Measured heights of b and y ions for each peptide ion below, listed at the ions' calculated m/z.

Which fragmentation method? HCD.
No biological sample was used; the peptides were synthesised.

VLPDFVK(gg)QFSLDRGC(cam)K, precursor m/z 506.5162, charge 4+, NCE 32
147.113,0.19 y1
213.160,0.32 b2
260.637,0.08 y4++
364.165,0.03 y3
374.692,0.04 y6++
418.208,0.14 y7++
484.586,0.02 y11+++
491.742,0.20 y8++
520.266,0.11 y4
533.608,0.03 y12+++
555.772,0.14 y9++
604.302,1.00 y14+++
635.293,0.13 y5
676.841,0.39 y10++
726.375,0.22 y11++
748.377,0.19 y6
799.909,0.35 y12++
830.446,0.03 b13++
835.409,0.37 y7
857.422,0.45 y13++
982.477,0.26 y8
1110.536,0.11 y9
1352.674,0.03 y10

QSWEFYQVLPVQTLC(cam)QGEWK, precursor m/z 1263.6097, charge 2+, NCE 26
216.098,0.01 b2
333.192,0.06 y2
402.177,0.03 b3
519.256,0.06 y4
531.220,0.09 b4
647.315,0.04 y5
678.288,0.07 b5
807.345,0.10 y6
841.352,0.10 b6
920.429,0.05 y7
969.410,0.09 b7
998.503,0.01 y16++
1021.477,0.09 y8
1068.479,0.23 b8
1149.536,0.09 y9
1156.064,0.03 y18++
1181.563,0.25 b9
1248.604,0.02 y10
1345.657,1.00 y11
1377.684,0.02 b11
1458.741,0.34 y12
1557.809,0.09 y13
1685.868,0.04 y14
1848.931,0.02 y15

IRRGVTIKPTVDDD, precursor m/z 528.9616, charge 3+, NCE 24
134.045,0.27 y1
249.072,0.50 y2
342.219,0.05 b6++
364.099,0.27 y3
398.761,0.09 b7++
462.809,0.82 b8++
463.167,0.09 y4
511.335,0.05 b9++
561.859,0.23 b10++
611.393,1.00 b11++
661.268,0.18 y6
668.907,0.68 b12++
726.420,0.18 b13++

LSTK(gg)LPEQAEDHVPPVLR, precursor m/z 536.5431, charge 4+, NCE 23
201.123,0.22 b2
272.658,0.02 b4++
291.192,0.51 y5++
329.200,0.12 b5++
340.726,0.02 y6++
377.727,0.02 b6++
409.256,0.03 y7++
442.248,0.05 b7++
466.769,0.04 y8++
484.324,0.09 y4
488.576,0.03 b12+++
496.260,0.75 y13+++
521.599,0.04 b13+++
531.291,0.06 y9++
533.954,0.09 y14+++
541.796,0.02 b9++
544.309,0.18 b4
566.809,0.37 y10++
581.377,0.61 y5
614.667,0.18 y15+++
630.838,0.41 y11++
648.350,0.96 y16+++
657.393,0.41 b5
677.360,0.59 y17+++
680.445,0.03 y6
695.360,0.22 y12++
732.360,0.16 b12++
743.886,1.00 y13++
781.894,0.11 b13++
800.428,0.16 y14++
883.488,0.03 b7

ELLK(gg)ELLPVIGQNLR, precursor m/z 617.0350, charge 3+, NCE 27
243.134,0.08 b2
288.203,0.01 y2
350.709,0.07 y6++
356.218,0.03 b3
402.246,0.03 y3
420.745,0.01 b6++
448.769,1.00 y8++
477.287,0.02 b7++
505.311,0.06 y9++
525.813,0.05 b8++
530.305,0.08 y4
561.853,0.01 y10++
575.348,0.03 b9++
587.326,0.56 y5
598.356,0.19 b4
700.410,0.54 y6
727.398,0.02 b5
747.444,0.04 y12++
799.478,0.11 y7
803.986,0.05 y13++
840.483,0.10 b6
896.531,0.52 y8
953.567,0.20 b7
1009.615,0.02 y9
1149.688,0.06 b9

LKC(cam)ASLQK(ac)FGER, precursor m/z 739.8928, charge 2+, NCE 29
175.119,0.10 y1
242.186,0.16 b2
361.183,0.08 y3
402.217,0.15 b3
473.254,0.04 b4
508.251,0.09 y4
560.286,0.02 b5
619.303,0.04 y10++
673.370,0.03 b6
678.357,0.16 y5
683.351,0.34 y11++
806.416,0.19 y6
919.500,0.13 y7
971.534,0.01 b8
1006.532,0.38 y8
1077.569,0.40 y9
1118.603,0.02 b9
1175.624,0.05 b10
1237.599,1.00 y10
1304.667,0.02 b11
1365.694,0.02 y11

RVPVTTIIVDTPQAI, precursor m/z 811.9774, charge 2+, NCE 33
132.102,0.05 y1
203.139,0.07 y2
256.177,0.10 b2
331.198,0.05 y3
384.242,0.17 b7++
428.250,0.75 y4
440.784,0.26 b8++
452.298,0.08 b4
490.319,0.11 b9++
529.298,0.08 y5
547.832,0.03 b10++
553.346,0.04 b5
598.356,0.11 b11++
646.882,0.01 b12++
654.393,0.14 b6
710.912,0.02 b13++
743.393,0.01 y7
746.430,0.07 b14++
767.477,0.45 b7
880.561,0.53 b8
979.630,0.44 b9
1094.657,1.00 b10
1195.704,0.89 b11
1420.816,0.05 b13
1491.853,0.02 b14